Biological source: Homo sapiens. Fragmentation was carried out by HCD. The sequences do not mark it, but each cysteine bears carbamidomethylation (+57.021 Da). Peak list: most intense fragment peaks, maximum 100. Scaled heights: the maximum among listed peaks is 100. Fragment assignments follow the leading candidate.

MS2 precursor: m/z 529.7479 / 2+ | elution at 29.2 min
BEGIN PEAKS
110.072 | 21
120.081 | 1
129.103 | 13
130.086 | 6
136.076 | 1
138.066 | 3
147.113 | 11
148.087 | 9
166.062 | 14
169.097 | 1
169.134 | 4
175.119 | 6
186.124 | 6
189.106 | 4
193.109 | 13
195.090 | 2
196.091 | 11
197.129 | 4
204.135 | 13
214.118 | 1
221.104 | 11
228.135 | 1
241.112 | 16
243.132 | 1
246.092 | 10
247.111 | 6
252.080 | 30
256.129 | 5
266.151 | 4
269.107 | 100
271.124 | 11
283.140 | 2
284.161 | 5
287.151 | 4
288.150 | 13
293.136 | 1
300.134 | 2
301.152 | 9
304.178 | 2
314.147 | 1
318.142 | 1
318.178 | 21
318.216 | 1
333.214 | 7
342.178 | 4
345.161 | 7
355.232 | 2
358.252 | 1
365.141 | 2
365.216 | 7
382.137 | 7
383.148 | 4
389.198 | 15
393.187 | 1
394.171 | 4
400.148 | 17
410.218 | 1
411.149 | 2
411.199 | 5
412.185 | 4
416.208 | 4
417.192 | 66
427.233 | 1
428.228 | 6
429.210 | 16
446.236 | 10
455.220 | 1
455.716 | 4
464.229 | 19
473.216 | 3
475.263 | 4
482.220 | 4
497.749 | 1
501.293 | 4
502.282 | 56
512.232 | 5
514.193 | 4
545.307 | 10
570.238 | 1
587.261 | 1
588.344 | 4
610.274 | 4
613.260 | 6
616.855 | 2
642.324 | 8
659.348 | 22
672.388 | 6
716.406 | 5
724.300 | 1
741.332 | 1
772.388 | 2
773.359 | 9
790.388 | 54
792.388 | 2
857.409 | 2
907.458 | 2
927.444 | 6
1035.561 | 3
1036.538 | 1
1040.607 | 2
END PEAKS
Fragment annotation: 147.113 (y1) | 204.135 (y2) | 318.178 (y3) | 446.236 (y4) | 545.307 (y5) | 659.348 (y6) | 790.388 (y7) | 927.444 (y8) | 464.229 (y8++) | 269.107 (b2) | 400.148 (b3) | 514.193 (b4) | 613.260 (b5) | 129.103 (y1-H2O) | 130.086 (y1-NH3) | 186.124 (y2-H2O) | 301.152 (y3-NH3) | 428.228 (y4-H2O) | 429.210 (y4-NH3) | 642.324 (y6-NH3) | 773.359 (y7-NH3) | 455.716 (y8-NH3++) | 382.137 (b3-H2O) | 724.300 (b6-NH3) | 241.112 (a2) | 214.118 (internal NV) | 228.135 (internal VQ) | 246.092 (internal MN) | 342.178 (internal NVQ) | 345.161 (internal MNV) | 383.148 (internal HMN) | 473.216 (internal MNVQ) | 482.220 (internal HMNV) | 110.072 (imm(H))
Potential peptides:
#1 MHMNVQNGK (confidence 99%)
PTMs: none
Calculated mass: 1057.4797 Da
Precursor error: +1.4 ppm
Matched intensity: 53%
Organism: Homo sapiens
Observed mass: 1057.481 Da